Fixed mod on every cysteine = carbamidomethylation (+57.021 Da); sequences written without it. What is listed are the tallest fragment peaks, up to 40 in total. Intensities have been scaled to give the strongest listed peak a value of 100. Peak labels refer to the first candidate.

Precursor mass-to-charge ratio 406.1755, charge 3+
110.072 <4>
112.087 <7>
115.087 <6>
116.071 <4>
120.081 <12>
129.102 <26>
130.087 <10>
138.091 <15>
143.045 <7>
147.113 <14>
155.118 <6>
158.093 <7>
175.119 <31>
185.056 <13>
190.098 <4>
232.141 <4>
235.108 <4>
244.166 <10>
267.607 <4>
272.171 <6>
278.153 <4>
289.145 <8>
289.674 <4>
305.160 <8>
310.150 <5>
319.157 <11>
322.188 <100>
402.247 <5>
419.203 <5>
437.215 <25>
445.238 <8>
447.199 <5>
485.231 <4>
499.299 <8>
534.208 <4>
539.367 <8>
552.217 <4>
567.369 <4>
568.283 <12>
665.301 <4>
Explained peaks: no ion series assigned
First choice: no reliable match

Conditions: The sample derives from Neurospora crassa. Sample conditions: strain: FGSC 2489; genotype: wild type; medium: Vogel's salts, pre-grown on 2% sucrose; treatment: D-xylose; dose: 2 mM; time: 2 minute; extract: IMAC phosphopeptide enrichment. Analysis was carried out on Q Exactive.